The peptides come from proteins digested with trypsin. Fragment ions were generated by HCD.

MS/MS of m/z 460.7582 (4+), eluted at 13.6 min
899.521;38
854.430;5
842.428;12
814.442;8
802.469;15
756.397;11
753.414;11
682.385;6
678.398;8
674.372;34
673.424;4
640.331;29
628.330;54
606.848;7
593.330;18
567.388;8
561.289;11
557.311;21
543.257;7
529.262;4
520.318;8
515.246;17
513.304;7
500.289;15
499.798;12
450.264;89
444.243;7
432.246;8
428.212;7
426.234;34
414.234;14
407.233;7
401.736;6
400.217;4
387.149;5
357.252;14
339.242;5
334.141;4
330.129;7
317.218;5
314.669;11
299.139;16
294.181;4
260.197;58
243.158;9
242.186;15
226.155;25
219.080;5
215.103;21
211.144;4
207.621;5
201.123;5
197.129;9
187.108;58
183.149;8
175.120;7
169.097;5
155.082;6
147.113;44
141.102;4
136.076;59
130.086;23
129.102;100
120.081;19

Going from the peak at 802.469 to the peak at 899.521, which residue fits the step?
Gap 97.052: proline (P), residue mass 97.053.

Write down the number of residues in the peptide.
It contains 17 residues.

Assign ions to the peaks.
147.113 y1, 260.197 y2, 432.246 y4, 561.289 y5, 674.372 y6, 802.469 y7, 401.736 y7²⁺, 899.521 y8, 450.264 y8²⁺, 499.798 y9²⁺, 557.311 y10²⁺, 606.848 y11²⁺, 242.186 b2, 414.234 b4, 207.621 b4²⁺, 513.304 b5, 628.330 b6, 314.669 b6²⁺, 842.428 b8, 129.102 y1-H2O, 130.086 y1-NH3, 141.102 b3-H2O²⁺, 187.108 DV-CO internal, 197.129 VP internal, 215.103 DV internal, 226.155 PK internal, 330.129 DVD internal, 339.242 PKL internal, 387.149 GDVD internal, 400.217 KGDV internal, 640.331 PKLEGD internal

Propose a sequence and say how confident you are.
  IKGDVDVDVPKLEGDLK | 0.99

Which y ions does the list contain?
y1, y2, y4, y5, y6, y7, y8, y9, y10 and y11.

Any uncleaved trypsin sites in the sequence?
Missed cleavages: 2; C-terminal to K2 and K11.